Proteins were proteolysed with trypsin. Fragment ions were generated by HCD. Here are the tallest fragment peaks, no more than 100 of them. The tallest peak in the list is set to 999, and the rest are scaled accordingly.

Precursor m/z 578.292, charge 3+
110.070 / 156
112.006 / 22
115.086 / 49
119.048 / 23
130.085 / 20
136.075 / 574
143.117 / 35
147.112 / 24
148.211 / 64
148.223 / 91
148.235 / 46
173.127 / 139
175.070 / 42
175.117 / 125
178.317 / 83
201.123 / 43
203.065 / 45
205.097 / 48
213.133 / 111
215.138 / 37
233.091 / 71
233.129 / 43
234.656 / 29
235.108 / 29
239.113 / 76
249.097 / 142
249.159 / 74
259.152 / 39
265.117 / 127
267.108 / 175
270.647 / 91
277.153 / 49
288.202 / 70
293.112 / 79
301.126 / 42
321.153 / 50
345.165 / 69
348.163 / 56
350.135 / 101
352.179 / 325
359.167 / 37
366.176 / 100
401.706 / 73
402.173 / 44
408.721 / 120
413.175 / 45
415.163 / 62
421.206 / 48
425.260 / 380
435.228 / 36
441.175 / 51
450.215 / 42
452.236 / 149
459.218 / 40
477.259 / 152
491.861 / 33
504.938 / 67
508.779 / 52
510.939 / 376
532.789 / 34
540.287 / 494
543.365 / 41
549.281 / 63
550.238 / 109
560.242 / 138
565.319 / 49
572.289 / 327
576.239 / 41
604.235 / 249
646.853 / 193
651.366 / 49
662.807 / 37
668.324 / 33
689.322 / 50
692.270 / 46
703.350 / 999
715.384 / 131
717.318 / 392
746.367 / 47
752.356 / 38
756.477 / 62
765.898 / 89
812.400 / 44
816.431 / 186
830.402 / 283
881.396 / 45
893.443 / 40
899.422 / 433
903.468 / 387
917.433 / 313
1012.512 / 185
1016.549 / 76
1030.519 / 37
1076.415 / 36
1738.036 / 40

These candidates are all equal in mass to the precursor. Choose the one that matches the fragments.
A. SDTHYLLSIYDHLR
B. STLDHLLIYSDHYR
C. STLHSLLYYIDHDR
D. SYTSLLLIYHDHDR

A
Matching b and y ions: 27 for A, 1 for B, 1 for C and 1 for D.

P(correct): 99%
Matched peaks:
110.070: imm. H
136.075: imm. Y
173.127: int. LS-CO
175.070: a2
175.117: y1
201.123: int. LS
203.065: b2
213.133: y3^2+
239.113: int. TH
249.159: int. YL-CO
270.647: y4^2+
277.153: int. YL
288.202: y2
301.126: int. HY
352.179: y5^2+
359.167: b6^2+
366.176: int. DHL
408.721: y6^2+
413.175: a4
425.260: y3
441.175: b4
450.215: b8-H2O^2+
452.236: y7^2+
459.218: b8^2+
477.259: y11^3+
508.779: y8^2+
510.939: y12^3+
540.287: y4
549.281: y13^3+
565.319: y9^2+
572.289: p-H2O^3+
576.239: a5
604.235: b5
646.853: y10^2+
689.322: a6
703.350: y5
715.384: y11^2+
717.318: b6
765.898: y12^2+
816.431: y6
830.402: b7
899.422: b8-H2O
903.468: y7
917.433: b8
1012.512: b9-H2O
1016.549: y8
1030.519: b9